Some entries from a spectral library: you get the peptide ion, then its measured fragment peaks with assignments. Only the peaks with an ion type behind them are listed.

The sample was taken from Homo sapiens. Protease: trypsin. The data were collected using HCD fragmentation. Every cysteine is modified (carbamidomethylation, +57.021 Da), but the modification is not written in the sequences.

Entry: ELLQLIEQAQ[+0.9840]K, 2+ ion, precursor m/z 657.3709
129.102 = 6 (y1-H2O);
147.113 = 12 (y1);
201.086 = 3 (AQ[+0.9840] internal);
214.153 = 4 (LQ-CO internal);
215.139 = 72 (a2);
225.123 = 20 (b2-H2O);
242.150 = 52 (LQ internal);
243.134 = 74 (b2);
258.146 = 5 (y2-H2O);
276.155 = 6 (y2);
311.136 = 3 (EQA-H2O internal);
329.145 = 3 (EQA internal);
338.207 = 30 (b3-H2O);
347.192 = 17 (y3);
355.234 = 26 (LLQ internal);
356.217 = 12 (b3);
371.192 = 7 (IEQ internal);
457.239 = 4 (y4-H2O);
458.229 = 4 (y4-NH3);
466.268 = 23 (b4-H2O);
470.760 = 20 (y8-H2O^2+);
475.252 = 27 (y4);
484.275 = 12 (b4);
579.347 = 7 (b5-H2O);
586.281 = 7 (y5-H2O);
597.363 = 6 (b5);
604.295 = 56 (y5);
717.378 = 92 (y6);
830.461 = 100 (y7);
940.510 = 5 (y8-H2O);
941.496 = 33 (y8-NH3);
958.522 = 46 (y8);
1071.605 = 35 (y9)
Confidence: firm

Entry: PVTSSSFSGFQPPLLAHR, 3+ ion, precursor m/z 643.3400
101.072 = 14 (immonium Q);
110.072 = 10 (immonium H);
112.087 = 3 (immonium R-NH3);
120.081 = 100 (immonium F);
158.092 = 8 (y1-NH3);
169.134 = 22 (a2);
175.119 = 58 (y1);
177.102 = 7 (GF-CO internal);
183.114 = 3 (VT-H2O internal);
183.149 = 7 (PL-CO internal);
197.129 = 10 (b2);
201.123 = 5 (VT internal);
205.097 = 4 (GF internal);
211.144 = 6 (PL internal);
235.106 = 3 (SF internal);
276.135 = 4 (FQ internal);
280.166 = 3 (b3-H2O);
298.176 = 6 (b3);
312.178 = 3 (y2);
353.721 = 9 (y6^2+);
383.215 = 7 (y3);
385.212 = 3 (b4);
402.248 = 16 (y7^2+);
421.280 = 3 (PPLL internal);
496.300 = 9 (y4);
541.262 = 3 (b6-H2O);
609.383 = 7 (y5);
629.379 = 4 (PPLLAH internal);
706.438 = 32 (y6);
786.470 = 6 (y7-NH3);
803.489 = 65 (y7);
850.394 = 4 (b9);
914.521 = 6 (y8-NH3);
931.549 = 4 (y8)
Confidence: firm